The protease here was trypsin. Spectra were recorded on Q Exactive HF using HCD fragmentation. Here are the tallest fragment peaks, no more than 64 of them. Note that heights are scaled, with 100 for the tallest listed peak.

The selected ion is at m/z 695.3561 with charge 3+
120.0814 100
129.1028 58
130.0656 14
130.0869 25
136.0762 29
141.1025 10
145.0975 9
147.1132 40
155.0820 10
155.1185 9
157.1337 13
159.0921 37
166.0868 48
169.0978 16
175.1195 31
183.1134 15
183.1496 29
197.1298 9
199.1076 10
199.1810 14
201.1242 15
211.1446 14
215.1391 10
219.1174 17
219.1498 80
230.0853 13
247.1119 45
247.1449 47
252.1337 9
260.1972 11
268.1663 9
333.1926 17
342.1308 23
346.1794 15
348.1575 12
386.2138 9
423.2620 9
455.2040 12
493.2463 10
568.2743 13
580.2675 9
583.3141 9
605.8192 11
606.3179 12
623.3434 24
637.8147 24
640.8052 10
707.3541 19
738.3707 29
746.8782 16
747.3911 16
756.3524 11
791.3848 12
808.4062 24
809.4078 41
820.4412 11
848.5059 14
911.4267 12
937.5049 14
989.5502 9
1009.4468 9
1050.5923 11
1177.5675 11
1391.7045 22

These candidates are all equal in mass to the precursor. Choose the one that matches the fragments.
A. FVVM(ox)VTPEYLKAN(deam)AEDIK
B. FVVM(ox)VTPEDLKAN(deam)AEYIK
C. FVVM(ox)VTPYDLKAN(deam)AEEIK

Candidate B: FVVM(ox)VTPEDLKAN(deam)AEYIK.

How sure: 99%
Assigned peaks: 147.1132 [y1 +K]; 260.1972 [y2 +I]; 423.2620 [y3 +Y]; 623.3434 [y5 +AE]; 738.3707 [y6 +N(deam)]; 809.4078 [y7 +A]; 937.5049 [y8 +K]; 1050.5923 [y9 +L]; 583.3141 [y10 2+ +D]; 1391.7045 [y12 +PE]; 746.8782 [y13 2+ +T]; 247.1449 [b2 +FV]; 493.2463 [b4 +VM(ox)]; 129.1028 [y1-H2O]; 130.0869 [y1-NH3]; 606.3179 [y5-NH3]; 219.1498 [a2]; 183.1134 [internal VT-H2O]; 199.1076 [internal TP]; 201.1242 [internal VT]; 219.1174 [internal VM(ox)-CO]; 247.1119 [internal VM(ox)]; 342.1308 [internal PED]; 346.1794 [internal VVM(ox)]; 348.1575 [internal M(ox)VT]; 120.0814 [imm F]; 136.0762 [imm Y]